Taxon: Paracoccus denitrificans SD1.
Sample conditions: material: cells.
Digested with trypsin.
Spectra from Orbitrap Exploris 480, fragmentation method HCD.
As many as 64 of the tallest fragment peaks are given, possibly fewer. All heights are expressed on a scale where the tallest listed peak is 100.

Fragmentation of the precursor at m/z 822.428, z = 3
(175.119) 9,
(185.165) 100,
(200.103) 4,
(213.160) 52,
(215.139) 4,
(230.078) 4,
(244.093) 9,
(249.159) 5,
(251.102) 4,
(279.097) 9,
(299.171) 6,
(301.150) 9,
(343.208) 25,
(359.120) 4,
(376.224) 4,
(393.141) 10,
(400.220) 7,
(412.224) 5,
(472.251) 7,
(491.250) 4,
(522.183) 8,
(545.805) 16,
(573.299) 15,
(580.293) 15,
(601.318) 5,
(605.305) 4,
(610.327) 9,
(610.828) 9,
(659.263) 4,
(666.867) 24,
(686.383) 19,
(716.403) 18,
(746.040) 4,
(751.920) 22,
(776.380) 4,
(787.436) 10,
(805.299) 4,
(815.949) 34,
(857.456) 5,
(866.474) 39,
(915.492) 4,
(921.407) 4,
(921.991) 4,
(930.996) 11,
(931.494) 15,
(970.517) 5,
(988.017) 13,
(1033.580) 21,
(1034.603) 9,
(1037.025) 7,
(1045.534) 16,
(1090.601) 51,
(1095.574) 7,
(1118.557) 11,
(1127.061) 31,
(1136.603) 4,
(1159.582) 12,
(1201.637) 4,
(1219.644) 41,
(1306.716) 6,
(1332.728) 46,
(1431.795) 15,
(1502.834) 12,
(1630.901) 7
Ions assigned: 175.12 is y1 | 185.17 is a2 | 200.10 is internal-GAA | 213.16 is b2 | 215.14 is internal-LT | 230.08 is internal-DN | 244.09 is internal-NE | 251.10 is internal-YD-CO | 279.10 is internal-YD | 299.17 is internal-GAAV | 301.15 is internal-TGAA | 343.21 is y3 | 359.12 is internal-DNE | 376.22 is b3 | 393.14 is internal-YDN | 412.22 is y7(2+) | 472.25 is y4 | 491.25 is b4 | 522.18 is internal-YDNE | 545.81 is y10(2+) | 573.30 is y5 | 601.32 is y11-H2O(2+) | 610.33 is y11(2+) | 610.83 is y11(2+) 13C | 666.87 is y12(2+) | 686.38 is y6 | 716.40 is y13(2+) | 751.92 is y14(2+) | 787.44 is y15(2+) | 815.95 is y16(2+) | 866.47 is y17(2+) | 921.99 is y18-H2O(2+) | 931.00 is y18(2+) | 931.49 is y18(2+) 13C | 988.02 is y19(2+) | 1033.58 is y9 | 1037.03 is y20-NH3(2+) | 1045.53 is y20(2+) | 1090.60 is y10 | 1118.56 is y21-NH3(2+) | 1127.06 is y21(2+) | 1201.64 is y11-H2O | 1219.64 is y11 | 1332.73 is y12 | 1431.80 is y13 | 1502.83 is y14 | 1630.90 is y16
Hits: {"VIYDNETGAAVIEGPIHLTEPAR": "99%"}
PTMs: none
Monoisotopic mass: 2464.2598 Da
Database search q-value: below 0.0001
Protein's organism: Paracoccus denitrificans
Residues the ladder does not order: V1-I2, P15-I16, P21-A22